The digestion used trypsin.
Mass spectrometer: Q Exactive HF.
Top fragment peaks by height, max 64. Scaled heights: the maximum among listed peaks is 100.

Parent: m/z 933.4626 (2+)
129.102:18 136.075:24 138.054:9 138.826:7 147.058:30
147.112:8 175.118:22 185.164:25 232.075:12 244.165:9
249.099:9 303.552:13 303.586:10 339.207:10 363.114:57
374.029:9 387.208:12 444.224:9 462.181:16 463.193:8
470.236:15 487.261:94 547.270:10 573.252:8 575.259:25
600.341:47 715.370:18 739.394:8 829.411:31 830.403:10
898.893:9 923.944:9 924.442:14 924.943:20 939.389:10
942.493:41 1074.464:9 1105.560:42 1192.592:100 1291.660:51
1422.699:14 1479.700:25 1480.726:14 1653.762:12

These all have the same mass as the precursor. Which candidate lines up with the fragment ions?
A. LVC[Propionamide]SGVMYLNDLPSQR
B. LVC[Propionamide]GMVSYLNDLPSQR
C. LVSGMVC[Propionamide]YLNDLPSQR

Candidate B. Counting the matched b and y ions gives 11 for A, 15 for B and 9 for C.

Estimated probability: 0.99
Fragment ions: 1192.592 is y10 | 487.261 is y4 | 363.114 is int. C[Propionamide]GM | 1291.660 is y11 | 600.341 is y5 | 1105.560 is y9 | 942.493 is y8 | 829.411 is y7 | 1479.700 is y13 | 575.259 is b5 | 185.164 is a2 | 136.075 is immonium Y | 175.118 is y1 | 924.943 is prec-17(2+) | 715.370 is y6 | 462.181 is int. VC[Propionamide]GM | 470.236 is y4-17 | 1422.699 is y12 | 1653.762 is y14 | 232.075 is int. C[Propionamide]G | 387.208 is b3 | 547.270 is a5 | 444.224 is b4